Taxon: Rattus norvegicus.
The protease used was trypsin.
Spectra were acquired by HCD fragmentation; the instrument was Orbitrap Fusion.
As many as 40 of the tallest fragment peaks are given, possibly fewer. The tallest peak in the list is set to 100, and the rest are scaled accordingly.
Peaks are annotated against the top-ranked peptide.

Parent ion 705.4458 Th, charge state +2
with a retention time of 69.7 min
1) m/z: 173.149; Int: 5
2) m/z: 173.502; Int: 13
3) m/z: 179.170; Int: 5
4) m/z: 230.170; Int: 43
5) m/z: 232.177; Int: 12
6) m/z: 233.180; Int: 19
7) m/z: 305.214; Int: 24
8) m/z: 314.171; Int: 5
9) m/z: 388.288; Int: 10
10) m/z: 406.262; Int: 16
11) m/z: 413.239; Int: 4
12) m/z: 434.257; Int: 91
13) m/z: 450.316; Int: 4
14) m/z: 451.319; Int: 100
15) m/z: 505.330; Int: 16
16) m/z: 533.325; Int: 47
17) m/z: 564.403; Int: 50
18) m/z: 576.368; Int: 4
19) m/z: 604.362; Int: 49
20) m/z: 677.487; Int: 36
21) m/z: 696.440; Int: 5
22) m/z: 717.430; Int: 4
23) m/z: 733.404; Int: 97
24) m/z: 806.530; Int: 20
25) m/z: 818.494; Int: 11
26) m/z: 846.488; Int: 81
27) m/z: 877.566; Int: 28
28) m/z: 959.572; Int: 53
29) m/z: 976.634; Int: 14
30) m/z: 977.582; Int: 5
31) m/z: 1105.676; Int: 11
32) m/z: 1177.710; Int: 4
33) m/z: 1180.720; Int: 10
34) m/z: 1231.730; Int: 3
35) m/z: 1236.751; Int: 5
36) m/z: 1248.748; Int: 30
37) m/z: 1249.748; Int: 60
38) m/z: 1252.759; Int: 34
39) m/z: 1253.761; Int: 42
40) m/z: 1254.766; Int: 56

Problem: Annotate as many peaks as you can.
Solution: {"451.319": "y1 +K[TMTpro]", "564.403": "y2 +L", "677.487": "y3 +L", "806.530": "y4 +E", "877.566": "y5 +A", "976.634": "y6 +V", "434.257": "b1 +[TMTpro]-E", "533.325": "b2 +V", "604.362": "b3 +A", "733.404": "b4 +E", "846.488": "b5 +L", "959.572": "b6 +L", "406.262": "a1", "505.330": "a2", "576.368": "a3", "818.494": "a5", "696.440": "parent-H2O++", "314.171": "int. AEL", "413.239": "int. VAEL", "305.214": "whole tag"}

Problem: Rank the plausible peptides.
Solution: [TMTpro]-EVAELLK[TMTpro] (99%)

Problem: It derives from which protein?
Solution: Fatty acid synthase (Fasn, P12785), residues 1803 to 1809; the same sequence is also encoded elsewhere (other genes: 1).

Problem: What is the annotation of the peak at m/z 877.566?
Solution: The peak at m/z 877.566 comes from y5, that is, the last 5 residues (AELLK), charge 1+.

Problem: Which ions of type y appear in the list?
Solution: y1, y2, y3, y4, y5 and y6.

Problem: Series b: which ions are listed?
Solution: b1, b2, b3, b4, b5 and b6.